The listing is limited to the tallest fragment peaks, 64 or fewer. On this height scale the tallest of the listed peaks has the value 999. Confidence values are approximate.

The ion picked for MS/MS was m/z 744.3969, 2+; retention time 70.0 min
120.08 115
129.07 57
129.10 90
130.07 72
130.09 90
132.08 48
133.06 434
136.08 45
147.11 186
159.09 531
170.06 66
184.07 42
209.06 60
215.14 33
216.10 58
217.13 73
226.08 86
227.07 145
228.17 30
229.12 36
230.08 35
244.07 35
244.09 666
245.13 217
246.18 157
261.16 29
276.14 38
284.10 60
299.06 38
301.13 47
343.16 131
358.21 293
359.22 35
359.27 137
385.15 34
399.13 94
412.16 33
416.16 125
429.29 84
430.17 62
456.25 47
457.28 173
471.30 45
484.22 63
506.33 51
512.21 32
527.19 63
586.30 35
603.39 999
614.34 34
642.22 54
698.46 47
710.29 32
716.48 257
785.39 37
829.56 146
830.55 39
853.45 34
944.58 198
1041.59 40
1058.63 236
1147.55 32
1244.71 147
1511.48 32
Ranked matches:
  DQWNDLLPFLVK | confident
Modified residues: none
Calculated mass: 1486.7820 Da
Precursor error: -1.9 ppm
Bonds covered: 10 of 11
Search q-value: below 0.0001
Protein match: Importin-95 (FUG_LOCUS392023, A0A2H3G6L4)
Measured neutral mass: 1486.779 Da
Marked peaks: Imm-F = 120.08 | y1-H2O = 129.10 | y1-NH3 = 130.09 | y1 = 147.11 | Imm-W = 159.09 | a2 = 216.10 | int(PF-CO) = 217.13 | b2-H2O = 226.08 | b2-NH3 = 227.07 | y2-H2O = 228.17 | int(DL) = 229.12 | int(ND) = 230.08 | b2 = 244.09 | int(PF) = 245.13 | y2 = 246.18 | int(FL) = 261.16 | int(WN) = 301.13 | int(NDL) = 343.16 | int(LPF) = 358.21 | y3 = 359.27 | b3-H2O = 412.16 | int(WND) = 416.16 | b3 = 430.17 | int(NDLL) = 456.25 | int(PFLV) = 457.28 | int(LLPF) = 471.30 | y4 = 506.33 | b4-NH3 = 527.19 | y5 = 603.39 | b5-NH3 = 642.22 | y6 = 716.48 | y7 = 829.56 | y8 = 944.58 | y9 = 1058.63 | y10 = 1244.71

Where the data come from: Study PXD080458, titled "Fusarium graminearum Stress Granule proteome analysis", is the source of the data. Species: Fusarium graminearum. Experimental condition: extract: stress granule-enriched fraction. The digest was prepared with trypsin. Which instrument? Q Exactive.